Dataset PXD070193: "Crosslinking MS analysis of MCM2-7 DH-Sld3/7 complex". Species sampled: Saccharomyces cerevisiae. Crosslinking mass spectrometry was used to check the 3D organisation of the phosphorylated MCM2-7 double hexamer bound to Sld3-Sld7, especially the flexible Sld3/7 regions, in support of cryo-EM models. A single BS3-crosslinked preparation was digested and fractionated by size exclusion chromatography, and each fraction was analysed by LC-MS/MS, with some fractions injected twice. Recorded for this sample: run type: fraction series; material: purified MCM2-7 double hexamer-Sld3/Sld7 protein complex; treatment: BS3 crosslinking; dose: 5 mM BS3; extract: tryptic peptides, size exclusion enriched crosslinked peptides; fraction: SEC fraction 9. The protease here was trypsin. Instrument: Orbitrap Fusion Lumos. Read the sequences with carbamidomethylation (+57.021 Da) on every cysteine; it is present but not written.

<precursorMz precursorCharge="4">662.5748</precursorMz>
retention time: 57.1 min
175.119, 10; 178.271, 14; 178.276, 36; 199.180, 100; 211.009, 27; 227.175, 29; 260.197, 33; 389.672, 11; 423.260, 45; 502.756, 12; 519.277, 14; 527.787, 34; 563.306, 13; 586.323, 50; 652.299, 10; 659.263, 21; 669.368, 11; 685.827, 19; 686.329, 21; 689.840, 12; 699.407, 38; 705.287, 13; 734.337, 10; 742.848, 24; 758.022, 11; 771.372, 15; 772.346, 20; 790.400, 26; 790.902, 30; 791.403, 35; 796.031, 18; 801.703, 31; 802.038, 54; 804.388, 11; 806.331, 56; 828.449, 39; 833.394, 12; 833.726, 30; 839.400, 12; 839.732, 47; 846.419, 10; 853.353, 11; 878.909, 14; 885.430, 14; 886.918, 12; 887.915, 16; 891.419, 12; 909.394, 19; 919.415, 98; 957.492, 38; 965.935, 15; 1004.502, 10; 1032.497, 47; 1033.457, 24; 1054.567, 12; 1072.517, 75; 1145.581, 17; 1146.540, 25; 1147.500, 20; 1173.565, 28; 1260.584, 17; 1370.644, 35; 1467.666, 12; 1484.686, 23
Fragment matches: 260.197 (y2), 423.260 (y3), 586.323 (y4), 699.407 (y5), 828.449 (y6), 957.492 (y7), 1072.517 (y8), 1173.565 (y9), 227.175 (b2), 885.430 (b7), 1032.497 (b8), 1145.581 (b9), 1370.644 (y11-18), 685.827 (y11-18^2), 1484.686 (y12-18), 742.848 (y12-18^2), 965.935 (b16-18^2), 199.180 (a2), 1004.502 (a8), 686.329 (y11-18^2 13C)
Candidates:
#1 ILDEREEFINNTTDEELYYIK	secure
Mods: none | Formula: C118H179N27O42 | Precursor mass error: +0.0 ppm | Share of listed intensity explained: 42% | Bond coverage: 12 of 20 | From protein: DNA replication licensing factor MCM4 (MCM4, P30665) | Taxon: Saccharomyces cerevisiae | Residues the ladder does not order: D3-E7, N10-T12, I20-K21